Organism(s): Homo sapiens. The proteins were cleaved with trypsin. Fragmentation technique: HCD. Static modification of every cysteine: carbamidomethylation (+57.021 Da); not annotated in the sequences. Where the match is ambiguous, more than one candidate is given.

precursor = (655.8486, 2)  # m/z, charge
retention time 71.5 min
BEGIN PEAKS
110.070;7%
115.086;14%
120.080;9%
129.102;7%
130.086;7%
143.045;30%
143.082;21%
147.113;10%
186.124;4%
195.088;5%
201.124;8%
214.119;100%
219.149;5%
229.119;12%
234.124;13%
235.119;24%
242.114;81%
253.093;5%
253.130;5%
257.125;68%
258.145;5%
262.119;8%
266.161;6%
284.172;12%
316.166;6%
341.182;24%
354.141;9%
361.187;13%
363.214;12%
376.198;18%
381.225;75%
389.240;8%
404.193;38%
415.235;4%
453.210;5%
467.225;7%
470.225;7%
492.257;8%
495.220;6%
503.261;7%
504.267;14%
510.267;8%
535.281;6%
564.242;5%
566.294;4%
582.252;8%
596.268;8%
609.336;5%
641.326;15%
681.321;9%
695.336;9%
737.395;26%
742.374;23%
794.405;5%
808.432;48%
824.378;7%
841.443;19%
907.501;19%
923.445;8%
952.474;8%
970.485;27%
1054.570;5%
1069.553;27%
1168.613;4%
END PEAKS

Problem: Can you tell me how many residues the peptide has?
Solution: Residues: 12.

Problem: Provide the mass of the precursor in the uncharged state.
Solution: Taking the proton mass 1.00728 off the m/z and then multiplying by 2 gives 1309.683 Da.

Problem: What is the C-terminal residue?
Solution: K (lysine).

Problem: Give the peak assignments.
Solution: 110.070: H immonium | 115.086: a1 | 120.080: F immonium | 129.102: y1-H2O | 130.086: y1-NH3 | 143.082: b1 | 147.113: y1 | 257.125: b2 | 266.161: y2-H2O | 284.172: y2 | 361.187: internal NFV | 363.214: y3-H2O | 376.198: a3 | 381.225: y3 | 404.193: b3 | 492.257: y4-H2O | 503.261: b4 | 510.267: y4 | 609.336: y5 | 737.395: y7 | 808.432: y8 | 907.501: y9 | 1054.570: y10 | 1168.613: y11

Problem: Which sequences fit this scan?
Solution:
  (+43.01)-VNFVAGAVEPHK | 0.99

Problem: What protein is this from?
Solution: V-type proton ATPase 116 kDa subunit a 3 (TCIRG1, Q13488), residues 167 to 178.